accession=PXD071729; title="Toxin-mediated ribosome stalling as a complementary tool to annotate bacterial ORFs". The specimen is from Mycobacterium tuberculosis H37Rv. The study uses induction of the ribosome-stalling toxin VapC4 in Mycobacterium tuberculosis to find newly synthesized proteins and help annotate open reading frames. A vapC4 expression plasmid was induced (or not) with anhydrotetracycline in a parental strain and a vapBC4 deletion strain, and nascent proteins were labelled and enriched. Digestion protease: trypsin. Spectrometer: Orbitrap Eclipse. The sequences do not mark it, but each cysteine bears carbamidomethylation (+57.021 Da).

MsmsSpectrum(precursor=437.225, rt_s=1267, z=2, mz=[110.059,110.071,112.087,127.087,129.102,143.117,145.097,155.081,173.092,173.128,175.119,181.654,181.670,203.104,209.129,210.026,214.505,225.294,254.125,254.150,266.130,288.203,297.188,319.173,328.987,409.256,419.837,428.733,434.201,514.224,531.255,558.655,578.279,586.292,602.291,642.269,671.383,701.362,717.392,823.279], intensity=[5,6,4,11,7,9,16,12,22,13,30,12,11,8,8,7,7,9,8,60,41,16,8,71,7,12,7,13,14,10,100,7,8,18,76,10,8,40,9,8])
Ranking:
  ATVAPDGSR - very high
Formula: C35H60N12O14
Explained intensity: 66%
Protein: Penicillin-binding protein PbpB (pbpB, L0T911)
Position in protein: 531-539
Species: Mycobacterium tuberculosis
Fragment annotation:
- 112.087: imm. R-NH3
- 145.097: a2
- 155.081: b2-H2O
- 173.092: b2
- 175.119: y1
- 254.150: b3-H2O
- 266.130: y5++
- 319.173: y3
- 434.201: y4
- 514.224: y5-NH3
- 531.255: y5
- 602.291: y6
- 701.362: y7